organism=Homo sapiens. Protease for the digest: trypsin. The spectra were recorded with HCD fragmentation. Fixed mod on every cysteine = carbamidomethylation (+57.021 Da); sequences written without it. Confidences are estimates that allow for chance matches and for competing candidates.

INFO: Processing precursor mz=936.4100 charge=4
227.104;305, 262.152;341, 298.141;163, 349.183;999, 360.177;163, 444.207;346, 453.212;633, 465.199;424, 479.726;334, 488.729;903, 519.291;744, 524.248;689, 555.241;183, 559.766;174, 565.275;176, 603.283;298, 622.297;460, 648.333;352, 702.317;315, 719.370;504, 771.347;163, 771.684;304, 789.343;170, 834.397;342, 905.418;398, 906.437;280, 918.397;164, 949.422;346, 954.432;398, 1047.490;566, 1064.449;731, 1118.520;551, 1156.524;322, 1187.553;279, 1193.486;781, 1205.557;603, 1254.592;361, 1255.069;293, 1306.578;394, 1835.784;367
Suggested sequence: HALAGDGPGEAAASPEAEQ(deam)FPESSELEDDDAEGLSSR (confidence 0.75) or HALAGDGPGEAAASPEAEQFPESSELEDDDAEGLSSR at M+1 (confidence 0.20)
The extra dalton could be deamidation or an isotope peak.
Source protein: Sorting nexin-21 (SNX21, Q969T3)
Protein positions: 20-56
Species: Homo sapiens
Observed mass: 3741.611 Da
Marked peaks (best match): 262.152 -> y2+, 349.183 -> y3+, 519.291 -> y5+, 648.333 -> y6+, 719.370 -> y7+, 834.397 -> y8+, 949.422 -> y9+, 1064.449 -> y10+, 1193.486 -> y11+, 1306.578 -> y12+, 1835.784 -> y17+, 918.397 -> y17++, 565.275 -> b6+, 622.297 -> b7+, 360.177 -> b8++, 905.418 -> b10+, 453.212 -> b10++, 488.729 -> b11++, 1047.490 -> b12+, 524.248 -> b12++, 1118.520 -> b13+, 559.766 -> b13++, 1205.557 -> b14+, 603.283 -> b14++, 954.432 -> b20++, 444.207 -> b10-H2O++, 479.726 -> b11-H2O++, 1187.553 -> b14-H2O+, 227.104 -> int PE, 298.141 -> int PEA